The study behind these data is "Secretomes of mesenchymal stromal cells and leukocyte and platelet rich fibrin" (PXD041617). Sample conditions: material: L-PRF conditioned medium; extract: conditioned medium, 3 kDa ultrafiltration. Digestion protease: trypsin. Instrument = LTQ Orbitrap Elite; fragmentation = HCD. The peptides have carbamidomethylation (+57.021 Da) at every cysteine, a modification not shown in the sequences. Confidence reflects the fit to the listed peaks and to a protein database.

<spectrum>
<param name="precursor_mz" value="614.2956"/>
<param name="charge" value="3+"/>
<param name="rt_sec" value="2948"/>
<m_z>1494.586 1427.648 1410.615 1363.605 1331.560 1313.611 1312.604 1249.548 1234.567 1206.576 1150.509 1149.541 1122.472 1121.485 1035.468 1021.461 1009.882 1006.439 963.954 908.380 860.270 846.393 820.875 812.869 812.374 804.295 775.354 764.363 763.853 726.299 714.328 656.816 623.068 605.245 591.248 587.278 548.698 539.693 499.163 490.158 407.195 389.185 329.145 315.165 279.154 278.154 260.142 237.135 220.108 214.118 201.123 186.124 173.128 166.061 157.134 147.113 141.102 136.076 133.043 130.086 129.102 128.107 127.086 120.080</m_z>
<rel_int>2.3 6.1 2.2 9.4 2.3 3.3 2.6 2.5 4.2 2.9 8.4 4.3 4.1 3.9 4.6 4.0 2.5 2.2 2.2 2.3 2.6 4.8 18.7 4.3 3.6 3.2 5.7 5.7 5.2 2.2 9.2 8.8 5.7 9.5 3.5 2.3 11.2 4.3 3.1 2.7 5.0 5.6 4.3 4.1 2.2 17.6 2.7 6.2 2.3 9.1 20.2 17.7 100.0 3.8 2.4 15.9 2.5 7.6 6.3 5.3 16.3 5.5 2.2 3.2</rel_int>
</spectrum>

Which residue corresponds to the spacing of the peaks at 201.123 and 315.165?
The two peaks differ by 114.042; this matches asparagine (N), residue mass 114.043.

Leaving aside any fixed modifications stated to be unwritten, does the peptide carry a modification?
None.

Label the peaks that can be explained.
mz,ion
129.102,y1-H2O
130.086,y1-NH3
136.076,immonium Y
147.113,y1
173.128,a2
186.124,int. VN-CO
201.123,b2
214.118,int. VN
260.142,y2-H2O
278.154,y2
315.165,b3
329.145,int. NVD
389.185,y3-H2O
407.195,y3
656.816,y10^2
714.328,y11^2
763.853,y12^2
812.374,y13-NH3^2
812.869,y13-NH3^2+i
820.875,y13^2
1149.541,y9
1312.604,y10
1313.611,y10+i
1410.615,y11-NH3
1427.648,y11

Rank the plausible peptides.
TVNVDYMNRNNIEMK
ID confidence: secure, 99%

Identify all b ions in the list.
b2 and b3.

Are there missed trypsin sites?
1 found, after R9.

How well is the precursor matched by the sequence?
Compared with the calculated m/z (614.2942), the error amounts to +2.3 ppm.

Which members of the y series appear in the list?
y1, y2, y3, y9, y10, y11, y12 and y13.